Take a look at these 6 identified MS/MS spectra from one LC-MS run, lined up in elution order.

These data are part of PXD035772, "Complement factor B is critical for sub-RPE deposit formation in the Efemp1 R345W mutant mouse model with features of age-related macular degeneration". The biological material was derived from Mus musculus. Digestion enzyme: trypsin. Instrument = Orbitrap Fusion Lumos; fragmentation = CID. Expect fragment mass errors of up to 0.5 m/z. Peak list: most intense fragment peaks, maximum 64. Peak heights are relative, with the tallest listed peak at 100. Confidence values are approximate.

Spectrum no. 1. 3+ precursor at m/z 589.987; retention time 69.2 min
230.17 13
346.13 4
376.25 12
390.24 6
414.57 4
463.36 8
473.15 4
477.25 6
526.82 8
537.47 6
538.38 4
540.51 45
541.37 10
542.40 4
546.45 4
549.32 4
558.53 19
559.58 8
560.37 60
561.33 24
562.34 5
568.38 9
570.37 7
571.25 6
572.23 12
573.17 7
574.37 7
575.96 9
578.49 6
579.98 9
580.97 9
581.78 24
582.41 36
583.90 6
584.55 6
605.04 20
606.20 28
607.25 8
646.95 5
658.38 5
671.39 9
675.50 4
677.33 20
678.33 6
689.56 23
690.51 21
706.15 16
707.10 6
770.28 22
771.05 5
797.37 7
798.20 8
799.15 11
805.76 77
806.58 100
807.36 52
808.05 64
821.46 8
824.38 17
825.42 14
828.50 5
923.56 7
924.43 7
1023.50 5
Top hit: (tmt)-C(cam)SEAFVREPSK(tmt)
Assignment confidence: 99%
Mods: a TMT 6/10/11-plex tag on the N-terminus, carbamidomethylation on C1 and a TMT 6/10/11-plex tag on K11
Formula: C71[13C]8H128N18[15N]2O23S
Identified fragments: 376.25 y1, 463.36 y2, 560.37 y3, 546.45 y7^2+, 581.78 y8^2+, 390.24 b1, 477.25 b2, 606.20 b3, 677.33 b4, 824.38 b5, 923.56 b6, 540.51 b7^2+, 605.04 b8^2+, 671.39 y4-H2O, 828.50 y5-NH3, 561.33 y3 isotope, 607.25 b3 isotope, 678.33 b4 isotope

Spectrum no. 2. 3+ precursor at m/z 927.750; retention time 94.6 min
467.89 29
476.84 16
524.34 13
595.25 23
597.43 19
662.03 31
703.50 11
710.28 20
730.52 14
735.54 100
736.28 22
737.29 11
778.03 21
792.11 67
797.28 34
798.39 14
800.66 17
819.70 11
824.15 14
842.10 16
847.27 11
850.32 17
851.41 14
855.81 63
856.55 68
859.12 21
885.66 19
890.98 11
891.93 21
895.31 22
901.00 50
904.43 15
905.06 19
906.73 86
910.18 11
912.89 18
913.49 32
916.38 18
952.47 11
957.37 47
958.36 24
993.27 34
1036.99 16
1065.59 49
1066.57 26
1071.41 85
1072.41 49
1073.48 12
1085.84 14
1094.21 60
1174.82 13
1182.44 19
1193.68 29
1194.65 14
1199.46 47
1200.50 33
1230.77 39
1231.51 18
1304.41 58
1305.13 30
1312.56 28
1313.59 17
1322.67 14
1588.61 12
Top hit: (tmt)-HQNQNTIQEM(ox)LQNC(cam)SDC(cam)LM(ox)R
Assignment confidence: 99%
Mods: a TMT 6/10/11-plex tag on the N-terminus, oxidation on M10, carbamidomethylation on C14, carbamidomethylation on C17 and oxidation on M19
Formula: C106[13C]4H182N35[15N]O40S4
Identified fragments: 595.25 y4, 710.28 y5, 797.28 y6, 957.37 y7, 1071.41 y8, 1199.46 y9, 1312.56 y10, 730.52 y11^2+, 1588.61 y12, 859.12 y13^2+, 952.47 b6, 476.84 b6^2+, 1065.59 b7, 1193.68 b8, 597.43 b8^2+, 1322.67 b9, 662.03 b9^2+, 735.54 b10^2+, 792.11 b11^2+, 855.81 b12^2+, 912.89 b13^2+, 993.27 b14^2+, 1094.21 b16^2+, 1230.77 b18^2+, 1304.41 b19^2+, 1182.44 y9-NH3, 904.43 b13-NH3^2+ or b13-H2O^2+, 798.39 y6 isotope, 958.36 y7 isotope, 1066.57 b7 isotope, 1072.41 y8 isotope, 1194.65 b8 isotope, 1200.50 y9 isotope, 1313.59 y10 isotope

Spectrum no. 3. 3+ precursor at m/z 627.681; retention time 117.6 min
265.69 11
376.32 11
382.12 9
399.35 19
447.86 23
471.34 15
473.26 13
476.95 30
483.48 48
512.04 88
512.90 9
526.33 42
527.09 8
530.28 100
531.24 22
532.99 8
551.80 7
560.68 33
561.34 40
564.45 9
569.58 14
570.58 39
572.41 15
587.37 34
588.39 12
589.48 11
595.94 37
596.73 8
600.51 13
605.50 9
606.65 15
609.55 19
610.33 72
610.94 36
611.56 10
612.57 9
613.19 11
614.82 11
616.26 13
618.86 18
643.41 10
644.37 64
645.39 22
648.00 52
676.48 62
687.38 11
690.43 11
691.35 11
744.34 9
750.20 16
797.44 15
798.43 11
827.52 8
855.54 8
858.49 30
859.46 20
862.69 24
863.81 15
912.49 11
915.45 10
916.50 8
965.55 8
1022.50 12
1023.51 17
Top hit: (tmt)-GSFGM(ox)QVVSVGGPGK(tmt)
Assignment confidence: 90%
Mods: a TMT 6/10/11-plex tag on the N-terminus, oxidation on M5 and a TMT 6/10/11-plex tag on K15
Formula: C77[13C]8H139N19[15N]2O24S
Identified fragments: 376.32 y1, 530.28 y3, 265.69 y3^2+, 587.37 y4, 644.37 y5, 476.95 b7^2+, 526.33 b8^2+, 648.00 b11^2+, 676.48 b12^2+, 560.68 b9-H2O^2+, 610.33 b10-H2O^2+, 531.24 y3 isotope, 588.39 y4 isotope, 645.39 y5 isotope

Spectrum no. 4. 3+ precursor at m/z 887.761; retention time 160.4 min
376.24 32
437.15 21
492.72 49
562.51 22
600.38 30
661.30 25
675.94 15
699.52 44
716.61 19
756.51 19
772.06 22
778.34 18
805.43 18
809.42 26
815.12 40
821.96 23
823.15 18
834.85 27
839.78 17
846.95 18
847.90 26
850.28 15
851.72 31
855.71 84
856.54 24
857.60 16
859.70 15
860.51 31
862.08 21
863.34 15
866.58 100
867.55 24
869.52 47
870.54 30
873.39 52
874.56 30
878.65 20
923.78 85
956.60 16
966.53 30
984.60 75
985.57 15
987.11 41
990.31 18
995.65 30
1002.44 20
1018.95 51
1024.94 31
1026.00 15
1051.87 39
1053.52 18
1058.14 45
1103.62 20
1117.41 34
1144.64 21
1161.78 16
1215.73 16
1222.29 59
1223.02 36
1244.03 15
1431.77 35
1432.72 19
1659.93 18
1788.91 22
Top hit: (tmt)-IGSIVGEVC(cam)ATDLDEPDTM(ox)HTR
Assignment confidence: 98%
Mods: a TMT 6/10/11-plex tag on the N-terminus, carbamidomethylation on C9 and oxidation on M19
Formula: C107[13C]4H182N29[15N]O41S2
Identified fragments: 661.30 y5, 873.39 y7, 437.15 y7^2+, 1002.44 y8, 1117.41 y9, 839.78 y14^2+, 600.38 b4, 699.52 b5, 756.51 b6, 984.60 b8, 1144.64 b9, 1215.73 b10, 1431.77 b12, 716.61 b12^2+, 1659.93 b14, 1788.91 b15, 1051.87 b18^2+, 1244.03 b21^2+, 956.60 a8, 874.56 y7 isotope, 985.57 b8 isotope, 1432.72 b12 isotope

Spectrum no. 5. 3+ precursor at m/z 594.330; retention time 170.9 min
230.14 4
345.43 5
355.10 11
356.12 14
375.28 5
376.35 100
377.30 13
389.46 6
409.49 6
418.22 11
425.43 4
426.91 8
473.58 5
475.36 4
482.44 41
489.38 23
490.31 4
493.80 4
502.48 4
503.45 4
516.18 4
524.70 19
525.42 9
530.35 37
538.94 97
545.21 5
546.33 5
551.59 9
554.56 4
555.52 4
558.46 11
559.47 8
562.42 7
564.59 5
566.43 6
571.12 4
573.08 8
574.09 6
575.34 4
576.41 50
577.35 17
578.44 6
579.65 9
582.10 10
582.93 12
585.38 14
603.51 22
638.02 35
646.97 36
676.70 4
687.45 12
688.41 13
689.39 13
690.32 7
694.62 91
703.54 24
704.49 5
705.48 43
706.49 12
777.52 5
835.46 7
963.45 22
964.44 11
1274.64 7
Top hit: (tmt)-TDLEM(ox)QIESLK(tmt)
Assignment confidence: 99%
Mods: a TMT 6/10/11-plex tag on the N-terminus, oxidation on M5 and a TMT 6/10/11-plex tag on K11
Formula: C71[13C]8H135N15[15N]2O26S
Identified fragments: 376.35 y1, 489.38 y2, 576.41 y3, 705.48 y4, 688.41 b4, 835.46 b5, 963.45 b6, 482.44 b6^2+, 538.94 b7^2+, 603.51 b8^2+, 646.97 b9^2+, 703.54 b10^2+, 558.46 y3-H2O, 687.45 y4-H2O, 1274.64 b9-H2O, 638.02 b9-H2O^2+, 694.62 b10-H2O^2+, 418.22 b5^2+ or a2, 377.30 y1 isotope, 490.31 y2 isotope, 577.35 y3 isotope, 706.49 y4 isotope, 964.44 b6 isotope

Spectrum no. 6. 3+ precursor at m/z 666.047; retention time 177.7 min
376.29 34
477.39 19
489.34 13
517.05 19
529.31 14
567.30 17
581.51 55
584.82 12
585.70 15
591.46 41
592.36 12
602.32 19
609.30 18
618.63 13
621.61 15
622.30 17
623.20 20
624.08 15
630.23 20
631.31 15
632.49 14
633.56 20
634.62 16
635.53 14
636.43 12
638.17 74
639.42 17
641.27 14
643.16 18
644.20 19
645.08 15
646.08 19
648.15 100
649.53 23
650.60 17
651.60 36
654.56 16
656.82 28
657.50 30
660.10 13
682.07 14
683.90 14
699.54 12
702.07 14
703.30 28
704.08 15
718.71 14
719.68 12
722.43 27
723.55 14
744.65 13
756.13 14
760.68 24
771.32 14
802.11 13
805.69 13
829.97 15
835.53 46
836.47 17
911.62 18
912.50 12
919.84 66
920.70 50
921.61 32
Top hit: (tmt)-LLREYQELMNTK(tmt)
Assignment confidence: 98%
Mods: a TMT 6/10/11-plex tag on the N-terminus and a TMT 6/10/11-plex tag on K12
Formula: C83[13C]8H152N20[15N]2O25S
Identified fragments: 376.29 y1, 477.39 y2, 591.46 y3, 722.43 y4, 835.53 y5, 517.05 b6^2+, 581.51 b7^2+, 638.17 b8^2+, 760.68 b10^2+, 592.36 y3 isotope, 836.47 y5 isotope